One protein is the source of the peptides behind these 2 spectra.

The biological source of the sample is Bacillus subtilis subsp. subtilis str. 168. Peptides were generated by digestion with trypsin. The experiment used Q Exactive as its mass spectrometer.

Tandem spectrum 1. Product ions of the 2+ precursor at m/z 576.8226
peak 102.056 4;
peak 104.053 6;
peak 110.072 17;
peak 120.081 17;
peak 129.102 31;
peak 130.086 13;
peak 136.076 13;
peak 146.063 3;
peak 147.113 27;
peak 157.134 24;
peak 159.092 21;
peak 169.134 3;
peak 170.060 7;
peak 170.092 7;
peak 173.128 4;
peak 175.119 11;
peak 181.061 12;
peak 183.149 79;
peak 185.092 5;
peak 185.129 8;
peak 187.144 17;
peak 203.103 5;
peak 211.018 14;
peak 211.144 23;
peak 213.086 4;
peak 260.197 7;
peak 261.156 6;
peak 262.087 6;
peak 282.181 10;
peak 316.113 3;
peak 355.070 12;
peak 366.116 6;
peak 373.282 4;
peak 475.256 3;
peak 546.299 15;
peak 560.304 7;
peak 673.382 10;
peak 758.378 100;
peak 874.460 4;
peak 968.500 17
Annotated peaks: 175.119 [y1 +R], 475.256 [y4 +NVS], 546.299 [y5 +A], 758.378 [y7 +PD], 968.500 [y9 +PI], 185.129 [b2 +AL], 282.181 [b3 +P], 874.460 [b9-NH3], 157.134 [a2]
Likeliest peptide: ALPIPDANVSR
P(correct): 0.99
Alternative assignments: n/a

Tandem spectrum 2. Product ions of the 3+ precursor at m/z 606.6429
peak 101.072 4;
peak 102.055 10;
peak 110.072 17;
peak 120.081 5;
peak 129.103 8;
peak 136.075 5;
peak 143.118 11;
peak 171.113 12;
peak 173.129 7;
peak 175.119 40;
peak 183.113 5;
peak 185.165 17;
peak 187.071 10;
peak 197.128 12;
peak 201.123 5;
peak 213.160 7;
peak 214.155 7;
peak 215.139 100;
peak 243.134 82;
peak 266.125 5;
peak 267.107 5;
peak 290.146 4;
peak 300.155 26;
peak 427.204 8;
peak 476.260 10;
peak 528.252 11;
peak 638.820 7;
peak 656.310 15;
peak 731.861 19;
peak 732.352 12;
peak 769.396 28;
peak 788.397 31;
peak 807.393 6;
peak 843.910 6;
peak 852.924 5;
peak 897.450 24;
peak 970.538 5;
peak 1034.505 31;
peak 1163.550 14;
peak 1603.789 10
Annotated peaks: 175.119 [y1 +R], 290.146 [y2 +D], 427.204 [y3 +H], 528.252 [y4 +T], 656.310 [y5 +Q], 769.396 [y6 +L], 897.450 [y7 +Q], 1034.505 [y8 +H], 1163.550 [y9 +E], 638.820 [y10++ +I], 731.861 [y12++ +GE], 788.397 [y13++ +L], 852.924 [y14++ +E], 243.134 [b2 +IE], 843.910 [y14-H2O++], 215.139 [a2], 143.118 [int LG-CO], 171.113 [int LG], 187.071 [int GE], 266.125 [int HQ], 267.107 [int EH], 300.155 [int ELG], 101.072 [imm Q], 102.055 [imm E], 110.072 [imm H]
Likeliest peptide: IELGEIEHQLQTHDR
P(correct): 0.99
Alternative assignments: n/a

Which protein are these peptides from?
Surfactin synthase subunit 1 (srfAA, P27206).